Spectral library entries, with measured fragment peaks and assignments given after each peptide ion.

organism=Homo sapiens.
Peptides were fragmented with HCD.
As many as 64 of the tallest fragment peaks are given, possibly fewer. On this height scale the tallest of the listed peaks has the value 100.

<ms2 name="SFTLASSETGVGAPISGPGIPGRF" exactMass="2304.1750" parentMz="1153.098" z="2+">
<mz_array>110.072 115.087 120.081 129.103 155.082 159.078 172.109 175.119 187.144 207.113 215.140 231.114 235.107 266.161 269.161 281.122 294.155 305.161 311.183 318.146 322.187 329.193 336.156 349.125 367.137 389.184 413.221 431.228 452.220 458.252 459.238 476.263 480.220 484.258 502.265 537.316 593.306 605.305 612.325 622.352 743.418 800.447 801.440 887.472 1097.611 1168.646 1225.671 1324.754 1325.712 1341.686 1381.763 1382.745 1455.814 1482.803 1483.811 1521.768 1522.765</mz_array>
<intensity_array>4 1 6 1 1 1 1 5 4 10 2 1 2 1 1 1 1 1 7 10 1 19 4 5 9 1 2 6 1 1 7 100 4 2 1 13 1 1 1 1 8 6 2 11 18 1 12 1 2 2 4 2 4 4 5 2 3</intensity_array>
<ann>"" "" "immonium F" "" "internal GP" "internal AS" "" "" "internal TL-CO" "a2" "internal TL" "" "b2" "" "" "" "" "y2-NH3" "internal PGR" "b3-H2O" "y2" "" "b3" "" "" "" "" "b4-H2O" "" "y4-H2O" "y4-NH3" "y4" "" "" "b5-H2O" "" "" "" "" "" "y7" "y8" "" "y9" "y11" "y12" "y13" "y14" "" "" "y15" "" "" "y16" "y16 isotope" "" ""</ann>
</ms2>
How sure: 99%

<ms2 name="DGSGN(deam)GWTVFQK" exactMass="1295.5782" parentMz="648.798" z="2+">
<mz_array>101.072 102.056 110.072 120.081 129.102 130.086 131.118 136.076 145.061 147.113 155.082 159.077 159.092 173.056 175.119 183.113 187.072 187.108 196.072 200.140 201.124 209.437 214.083 215.140 229.119 232.093 242.078 242.151 244.166 253.094 257.161 258.145 260.088 275.172 276.135 285.135 299.100 300.156 339.167 350.664 422.241 452.251 521.310 546.237 563.262 585.231 622.356 664.278 700.321 713.432 727.370 745.394 808.437 828.457 843.460 847.390 850.352 865.459 941.540 980.483 983.458 997.421 1037.507 1067.572</mz_array>
<intensity_array>29 12 57 76 43 32 16 20 38 54 21 11 23 60 16 10 16 14 11 17 32 28 12 14 13 17 25 18 12 18 19 28 19 24 20 20 20 12 58 14 100 12 30 11 12 10 59 12 17 44 13 11 29 10 12 11 18 34 11 42 16 11 46 11</intensity_array>
<ann>"immonium Q" "" "" "immonium F" "y1-H2O" "y1-NH3" "" "" "a2" "y1" "" "" "immonium W" "b2" "" "internal TV-H2O" "" "" "" "" "internal TV" "" "" "" "" "a3" "b3-H2O" "" "" "" "y2-H2O" "y2-NH3" "b3" "y2" "internal FQ" "" "b4-H2O" "" "" "" "y3" "" "y4" "" "" "" "y5" "" "" "" "" "" "y6" "" "" "" "" "y7" "" "y8" "" "" "y9" ""</ann>
</ms2>
How sure: 99%

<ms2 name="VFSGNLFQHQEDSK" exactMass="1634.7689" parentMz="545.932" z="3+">
<mz_array>101.072 102.056 110.072 120.081 129.103 130.087 136.076 145.061 147.113 169.134 173.092 175.120 197.129 200.140 207.114 215.140 216.134 217.134 219.150 234.145 235.108 241.082 243.134 247.108 247.145 259.104 266.126 285.157 302.135 333.213 344.193 349.172 361.151 372.190 459.257 464.256 472.236 474.233 478.215 491.262 510.195 528.287 529.274 566.274 589.245 606.272 651.808 686.814 694.425 695.324 705.405 743.332 768.860 784.376 785.316 799.401 817.412 846.412 853.377 854.364 871.388 1018.460 1131.542 1156.500</mz_array>
<intensity_array>6 5 8 100 23 11 15 4 19 8 7 4 5 4 5 6 3 4 52 34 4 4 5 13 10 20 4 4 13 5 5 5 4 7 7 4 4 5 6 3 7 4 25 4 5 9 5 6 12 20 4 21 6 4 4 5 7 9 5 11 8 24 5 9</intensity_array>
<ann>"immonium Q" "immonium E" "immonium H" "immonium F" "y1-H2O" "y1-NH3" "" "internal SG" "y1" "" "" "" "" "" "internal FS-CO" "" "y2-H2O" "" "a2" "y2" "internal FS" "" "" "" "b2" "internal SGN" "internal QH" "internal GNL" "" "" "" "y3" "" "internal SGNL" "" "" "" "" "y4" "" "internal HQED" "" "" "y9++" "y5-NH3" "y5" "y11++" "y12-NH3++" "" "y12++" "" "y6" "y13++" "" "" "" "" "" "y7-H2O" "y7-NH3" "y7" "y8" "y9" ""</ann>
</ms2>
How sure: 99%